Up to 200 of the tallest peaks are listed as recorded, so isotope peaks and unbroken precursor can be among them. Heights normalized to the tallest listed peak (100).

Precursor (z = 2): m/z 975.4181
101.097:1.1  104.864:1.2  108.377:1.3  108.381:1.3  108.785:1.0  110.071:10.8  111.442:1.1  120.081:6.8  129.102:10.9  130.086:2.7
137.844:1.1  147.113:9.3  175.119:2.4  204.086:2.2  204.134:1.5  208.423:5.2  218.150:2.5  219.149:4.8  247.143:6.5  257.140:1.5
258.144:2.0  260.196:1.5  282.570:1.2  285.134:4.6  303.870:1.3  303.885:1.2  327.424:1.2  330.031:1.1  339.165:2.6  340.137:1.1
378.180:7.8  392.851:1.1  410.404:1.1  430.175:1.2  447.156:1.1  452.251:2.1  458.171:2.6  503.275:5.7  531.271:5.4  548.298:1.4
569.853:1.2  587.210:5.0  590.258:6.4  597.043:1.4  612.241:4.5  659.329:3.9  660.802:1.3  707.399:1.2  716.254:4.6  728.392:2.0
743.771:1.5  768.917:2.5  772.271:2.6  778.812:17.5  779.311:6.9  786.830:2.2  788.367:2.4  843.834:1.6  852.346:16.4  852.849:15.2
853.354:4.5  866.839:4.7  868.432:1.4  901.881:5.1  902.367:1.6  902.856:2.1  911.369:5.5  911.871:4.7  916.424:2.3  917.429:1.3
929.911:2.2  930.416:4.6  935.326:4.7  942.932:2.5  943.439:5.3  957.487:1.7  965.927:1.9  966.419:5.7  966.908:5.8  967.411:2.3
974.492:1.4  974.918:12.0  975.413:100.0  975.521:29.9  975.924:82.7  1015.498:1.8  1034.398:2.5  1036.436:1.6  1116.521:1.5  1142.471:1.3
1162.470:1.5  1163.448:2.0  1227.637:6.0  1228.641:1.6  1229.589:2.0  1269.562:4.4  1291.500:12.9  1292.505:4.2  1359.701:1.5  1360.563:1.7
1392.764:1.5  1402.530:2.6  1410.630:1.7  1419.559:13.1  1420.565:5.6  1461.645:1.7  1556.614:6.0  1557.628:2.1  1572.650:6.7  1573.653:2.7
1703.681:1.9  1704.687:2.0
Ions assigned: 147.113 = y1, 218.150 = y2, 378.180 = y3, 612.241 = y5, 772.271 = y6, 935.326 = y7, 1034.398 = y8, 1162.470 = y9, 1291.500 = y10, 1419.559 = y11, 1556.614 = y12, 778.812 = y12^2+, 1703.681 = y13, 852.346 = y13^2+, 901.881 = y14^2+, 247.143 = b2, 531.271 = b4, 659.329 = b5, 788.367 = b6, 916.424 = b7, 1015.498 = b8, 1572.650 = b12, 786.830 = b12^2+, 866.839 = b13^2+, 902.367 = b14^2+, 129.102 = y1-H2O, 130.086 = y1-NH3, 1402.530 = y11-NH3, 843.834 = y13-NH3^2+, 219.149 = a2, 503.275 = a4, 966.419 = precursor-H2O^2+, 966.908 = precursor-NH3^2+, 975.413 = precursor^2+, 257.140 = internal FH-CO, 285.134 = internal FH, 110.071 = immonium H, 120.081 = immonium F, 779.311 = y12^2+ isotope, 852.849 = y13^2+ isotope, 853.354 = y13^2+ 2nd isotope, 917.429 = b7 isotope, 967.411 = precursor-NH3^2+ isotope, 1292.505 = y10 isotope, 1420.565 = y11 isotope, 1557.628 = y12 isotope, 1573.653 = b12 isotope, 1704.687 = y13 isotope
Match: FVFHQEQVYC[+57.0215]PDC[+57.0215]AK + a sodium ion in place of a proton (+21.982 Da) (site open)
Certainty: strong, 90%

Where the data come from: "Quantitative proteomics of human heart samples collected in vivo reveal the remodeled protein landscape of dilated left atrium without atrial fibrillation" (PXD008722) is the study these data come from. Origin (species): Homo sapiens. Proteolytic enzyme: trypsin. Which instrument and fragmentation? Q Exactive and HCD.